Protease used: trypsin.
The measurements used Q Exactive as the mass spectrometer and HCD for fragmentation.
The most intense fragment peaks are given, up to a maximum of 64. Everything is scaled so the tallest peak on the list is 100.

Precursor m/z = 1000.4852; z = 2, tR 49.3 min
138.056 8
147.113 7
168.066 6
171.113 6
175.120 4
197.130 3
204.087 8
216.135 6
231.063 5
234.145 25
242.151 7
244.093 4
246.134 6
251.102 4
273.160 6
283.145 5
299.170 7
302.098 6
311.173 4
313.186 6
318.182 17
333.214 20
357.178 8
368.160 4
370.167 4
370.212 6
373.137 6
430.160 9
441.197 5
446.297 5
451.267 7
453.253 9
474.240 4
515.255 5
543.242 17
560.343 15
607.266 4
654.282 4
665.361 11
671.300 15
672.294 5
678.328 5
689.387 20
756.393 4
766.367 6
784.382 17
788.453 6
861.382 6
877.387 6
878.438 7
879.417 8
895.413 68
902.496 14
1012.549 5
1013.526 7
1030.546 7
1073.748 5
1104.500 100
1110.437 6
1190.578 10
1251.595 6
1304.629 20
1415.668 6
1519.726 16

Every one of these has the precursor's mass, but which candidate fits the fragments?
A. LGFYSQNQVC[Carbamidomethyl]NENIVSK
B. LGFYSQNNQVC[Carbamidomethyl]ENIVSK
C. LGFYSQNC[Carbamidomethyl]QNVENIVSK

Option C.

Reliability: very high
Fragment matches: 147.11 (y1) | 171.11 (b2) | 216.14 (y2-H2O) | 234.15 (y2) | 318.18 (b3) | 333.21 (y3) | 357.18 (int. ENI) | 368.16 (int. GFY) | 446.30 (y4) | 560.34 (y5) | 678.33 (b6-H2O) | 689.39 (y6) | 788.45 (y7) | 902.50 (y8) | 1012.55 (y9-H2O) | 1013.53 (y9-NH3) | 1030.55 (y9) | 1190.58 (y10) | 1304.63 (y11) | 1415.67 (y12-NH3) | 1519.73 (y13)